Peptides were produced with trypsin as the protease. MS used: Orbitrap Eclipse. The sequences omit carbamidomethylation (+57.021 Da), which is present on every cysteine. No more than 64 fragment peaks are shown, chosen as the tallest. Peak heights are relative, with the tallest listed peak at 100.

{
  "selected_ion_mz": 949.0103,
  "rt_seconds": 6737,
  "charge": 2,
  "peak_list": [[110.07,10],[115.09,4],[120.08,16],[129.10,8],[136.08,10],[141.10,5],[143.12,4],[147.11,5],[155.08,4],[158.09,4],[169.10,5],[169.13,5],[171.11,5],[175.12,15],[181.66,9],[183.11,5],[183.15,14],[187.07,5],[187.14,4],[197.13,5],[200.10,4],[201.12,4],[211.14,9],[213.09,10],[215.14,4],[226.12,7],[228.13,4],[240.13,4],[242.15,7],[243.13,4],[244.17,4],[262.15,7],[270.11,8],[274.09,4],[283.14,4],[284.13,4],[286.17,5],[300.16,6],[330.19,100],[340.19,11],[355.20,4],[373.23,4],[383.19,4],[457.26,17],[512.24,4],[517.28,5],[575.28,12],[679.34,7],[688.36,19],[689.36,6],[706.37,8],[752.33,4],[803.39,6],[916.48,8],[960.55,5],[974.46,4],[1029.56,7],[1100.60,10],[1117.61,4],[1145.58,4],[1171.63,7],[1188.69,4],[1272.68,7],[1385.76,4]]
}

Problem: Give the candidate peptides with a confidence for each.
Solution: GDPIELTAALIDIPSESR, probability 90%

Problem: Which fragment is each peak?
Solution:
- 158.09: y1-NH3
- 175.12: y1
- 262.15: y2
- 270.11: b3
- 340.19: int. PIE
- 355.20: a4
- 383.19: b4
- 512.24: b5
- 575.28: y5
- 688.36: y6
- 803.39: y7
- 916.48: y8
- 1029.56: y9
- 1100.60: y10
- 1171.63: y11
- 1272.68: y12
- 1385.76: y13